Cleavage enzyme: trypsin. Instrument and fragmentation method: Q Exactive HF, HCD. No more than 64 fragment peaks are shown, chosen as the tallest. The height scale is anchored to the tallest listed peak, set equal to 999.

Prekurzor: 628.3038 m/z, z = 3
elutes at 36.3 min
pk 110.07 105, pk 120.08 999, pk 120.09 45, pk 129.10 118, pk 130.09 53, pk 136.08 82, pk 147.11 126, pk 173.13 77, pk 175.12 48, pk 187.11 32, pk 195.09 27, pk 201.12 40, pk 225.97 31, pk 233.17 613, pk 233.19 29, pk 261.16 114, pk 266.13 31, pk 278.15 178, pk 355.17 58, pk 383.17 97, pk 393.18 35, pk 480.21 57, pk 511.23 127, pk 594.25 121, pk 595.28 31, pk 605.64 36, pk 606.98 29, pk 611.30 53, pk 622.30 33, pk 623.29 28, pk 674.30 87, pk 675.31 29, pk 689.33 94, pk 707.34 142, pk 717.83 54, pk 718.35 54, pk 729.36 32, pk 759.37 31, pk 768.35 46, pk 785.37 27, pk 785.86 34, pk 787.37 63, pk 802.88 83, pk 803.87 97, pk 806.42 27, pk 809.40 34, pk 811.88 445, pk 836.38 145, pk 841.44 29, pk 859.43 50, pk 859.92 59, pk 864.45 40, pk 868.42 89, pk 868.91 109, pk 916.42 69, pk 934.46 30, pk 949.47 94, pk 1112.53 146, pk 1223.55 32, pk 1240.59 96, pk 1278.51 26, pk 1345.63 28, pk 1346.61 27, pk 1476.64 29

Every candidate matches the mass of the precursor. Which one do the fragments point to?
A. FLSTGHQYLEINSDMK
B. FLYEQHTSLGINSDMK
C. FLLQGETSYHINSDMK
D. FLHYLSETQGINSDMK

The answer is A.

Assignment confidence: firm
Assigned peaks: 147.11 y1, 278.15 y2, 393.18 y3, 480.21 y4, 594.25 y5, 707.34 y6, 836.38 y7, 949.47 y8, 1112.53 y9, 1240.59 y10, 689.33 y11++, 717.83 y12++, 768.35 y13++, 811.88 y14++, 868.42 y15++, 261.16 b2, 934.46 b8, 868.91 b15++, 129.10 y1-H2O, 130.09 y1-NH3, 1223.55 y10-NH3, 759.37 y13-H2O++, 802.88 y14-H2O++, 859.92 y15-NH3++, 916.42 b8-H2O, 233.17 a2, 622.30 precursor-H2O+++, 173.13 LS-CO internal, 195.09 GH internal, 201.12 LS internal, 266.13 HQ internal, 383.17 STGH internal, 110.07 Imm-H, 120.08 Imm-F, 136.08 Imm-Y